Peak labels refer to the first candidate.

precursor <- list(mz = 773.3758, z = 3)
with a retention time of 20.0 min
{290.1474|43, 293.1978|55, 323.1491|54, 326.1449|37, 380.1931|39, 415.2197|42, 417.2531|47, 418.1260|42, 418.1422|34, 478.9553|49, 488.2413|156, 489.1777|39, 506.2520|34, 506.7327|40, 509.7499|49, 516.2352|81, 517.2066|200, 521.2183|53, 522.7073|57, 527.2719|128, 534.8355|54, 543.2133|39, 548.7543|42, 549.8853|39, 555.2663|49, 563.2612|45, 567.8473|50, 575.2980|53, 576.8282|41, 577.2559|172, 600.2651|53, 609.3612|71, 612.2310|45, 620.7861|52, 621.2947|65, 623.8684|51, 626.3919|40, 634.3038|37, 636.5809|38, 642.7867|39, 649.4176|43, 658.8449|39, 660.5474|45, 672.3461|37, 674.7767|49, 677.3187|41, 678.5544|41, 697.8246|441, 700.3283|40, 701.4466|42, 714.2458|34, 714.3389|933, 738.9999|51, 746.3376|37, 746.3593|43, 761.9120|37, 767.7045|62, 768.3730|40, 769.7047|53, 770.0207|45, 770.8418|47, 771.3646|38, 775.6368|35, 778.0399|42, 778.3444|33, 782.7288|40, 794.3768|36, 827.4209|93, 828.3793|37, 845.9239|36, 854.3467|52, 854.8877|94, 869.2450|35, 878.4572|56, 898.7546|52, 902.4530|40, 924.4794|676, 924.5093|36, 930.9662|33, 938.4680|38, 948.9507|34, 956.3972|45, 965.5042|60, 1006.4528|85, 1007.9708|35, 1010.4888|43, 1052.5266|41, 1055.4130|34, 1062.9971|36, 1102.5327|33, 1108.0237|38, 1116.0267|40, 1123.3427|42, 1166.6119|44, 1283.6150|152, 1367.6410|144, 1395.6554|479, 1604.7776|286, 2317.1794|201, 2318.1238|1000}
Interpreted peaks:
y4	488.2413
y6	714.3389
y7	827.4209
y8	924.4794
y9	1052.5266
b3	418.1422
b4	517.2066
b7	854.3467
b9++	577.2559
b11++	697.8246
b12++	746.3593
b13	1604.7776
y5-NH3	600.2651
b13-NH3++	794.3768
prec-NH3+++	767.7045
prec	2318.1238
Possible identities:
1. C(+57.02)EQVAEHWLLQPLPEPESR (prob. 0.99)
Calculated monoisotopic mass: 2317.1161 Da
Mass error: -4.5 ppm
Matched intensity: 48%
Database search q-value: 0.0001
Protein match: Dolichyl-phosphate-mannose--protein mannosyltransferase 4 (PMT4, P46971)
Species: Saccharomyces cerevisiae
Precursor neutral mass: 2317.106 Da
Order taken from the database: C1-Q3, A5-H7, W8-L9, P14-E15, P16-R19

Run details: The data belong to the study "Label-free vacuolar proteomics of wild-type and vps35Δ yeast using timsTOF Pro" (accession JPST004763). Origin (species): Saccharomyces cerevisiae. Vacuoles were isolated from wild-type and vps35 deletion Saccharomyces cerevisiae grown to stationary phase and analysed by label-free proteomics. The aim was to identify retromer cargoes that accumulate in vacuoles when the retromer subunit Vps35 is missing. The sample: strain: BY4741; material: isolated vacuoles; genotype: vps35 deletion; time: stationary phase. Proteolytic enzyme: trypsin. Measured on timsTOF Pro.